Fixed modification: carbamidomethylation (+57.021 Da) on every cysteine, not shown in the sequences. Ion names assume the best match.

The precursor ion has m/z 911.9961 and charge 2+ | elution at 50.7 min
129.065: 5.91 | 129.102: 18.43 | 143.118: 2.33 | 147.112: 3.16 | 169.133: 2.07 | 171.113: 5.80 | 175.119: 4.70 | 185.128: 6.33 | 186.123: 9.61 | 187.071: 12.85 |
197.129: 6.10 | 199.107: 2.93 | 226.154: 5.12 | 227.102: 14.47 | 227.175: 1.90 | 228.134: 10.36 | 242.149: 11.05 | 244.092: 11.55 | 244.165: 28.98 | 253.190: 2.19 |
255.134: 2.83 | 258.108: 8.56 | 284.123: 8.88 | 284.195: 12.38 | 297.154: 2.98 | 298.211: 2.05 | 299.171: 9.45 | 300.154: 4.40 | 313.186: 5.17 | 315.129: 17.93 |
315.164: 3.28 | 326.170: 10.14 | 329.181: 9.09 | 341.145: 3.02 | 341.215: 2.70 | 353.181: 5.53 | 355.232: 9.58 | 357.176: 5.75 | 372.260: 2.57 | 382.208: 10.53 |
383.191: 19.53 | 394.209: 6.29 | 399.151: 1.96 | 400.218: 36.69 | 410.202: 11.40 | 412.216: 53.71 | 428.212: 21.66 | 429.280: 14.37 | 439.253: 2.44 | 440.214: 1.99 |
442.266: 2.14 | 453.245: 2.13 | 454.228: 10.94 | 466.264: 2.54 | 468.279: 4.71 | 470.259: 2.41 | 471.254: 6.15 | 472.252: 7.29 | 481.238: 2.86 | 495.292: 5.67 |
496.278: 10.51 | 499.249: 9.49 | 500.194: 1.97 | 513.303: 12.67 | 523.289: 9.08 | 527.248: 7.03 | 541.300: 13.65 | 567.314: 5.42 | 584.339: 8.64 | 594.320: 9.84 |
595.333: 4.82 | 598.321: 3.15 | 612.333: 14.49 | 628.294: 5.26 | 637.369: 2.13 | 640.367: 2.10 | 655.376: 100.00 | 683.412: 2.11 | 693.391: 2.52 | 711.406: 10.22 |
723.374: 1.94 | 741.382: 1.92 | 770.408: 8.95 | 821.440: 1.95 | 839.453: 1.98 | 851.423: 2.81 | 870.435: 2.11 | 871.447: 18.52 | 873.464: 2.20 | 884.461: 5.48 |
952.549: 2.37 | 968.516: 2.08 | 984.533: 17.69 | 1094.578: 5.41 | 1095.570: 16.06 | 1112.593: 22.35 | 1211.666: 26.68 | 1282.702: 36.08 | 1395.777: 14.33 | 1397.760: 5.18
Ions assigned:
147.112  y1 +K
244.165  y2 +P
372.260  y3 +K
429.280  y4 +G
655.376  y6 +PE
770.408  y7 +D
871.447  y8 +T
984.533  y9 +I
1112.593  y10 +Q
1211.666  y11 +V
1282.702  y12 +A
1395.777  y13 +L
129.065  b2 +AG
258.108  b3 +E
315.129  b4 +G
428.212  b5 +L
541.300  b6 +L
612.333  b7 +A
711.406  b8 +V
839.453  b9 +Q
952.549  b10 +I
129.102  y1-H2O
226.154  y2-H2O
355.232  y3-NH3
637.369  y6-H2O
1094.578  y10-H2O
1095.570  y10-NH3
410.202  b5-H2O
523.289  b6-H2O
594.320  b7-H2O
693.391  b8-H2O
400.218  a5
513.303  a6
584.339  a7
143.118  int. GL-CO
171.113  int. GL
185.128  int. LA
186.123  int. GK
187.071  int. GE
199.107  int. PE-CO
227.102  int. PE
227.175  int. LL
228.134  int. VQ
242.149  int. QI
244.092  int. GEG
284.123  int. PEG
284.195  int. GLL
297.154  int. EGK-H2O
298.211  int. LLA
299.171  int. AVQ
300.154  int. EGL
315.164  int. EGK
341.215  int. VQI
357.176  int. GEGL
399.151  int. DPEG
412.216  int. PEGK
442.266  int. VQIT
Peptide call: AGEGLLAVQITDPEGKPK, 99%
Modifications: none
Elemental formula: C80H135N21O27
Theoretical neutral mass: 1821.9836 Da
Explained intensity: 78%
Cleavages seen: 15 of 17
From protein: Filamin-A (FLNA, P21333)
Protein's organism: Homo sapiens
Observed mass: 1821.978 Da
Order taken from the database: A1-G2, P13-E14

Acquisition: The biological source of the sample is Homo sapiens. Experimental condition: clinical group: rheumatoid arthritis; material: CD19+ B cells; treatment: tocilizumab; time: 4 months; method: LC-MS/MS Q Exactive. The technique used to fragment the peptides was HCD.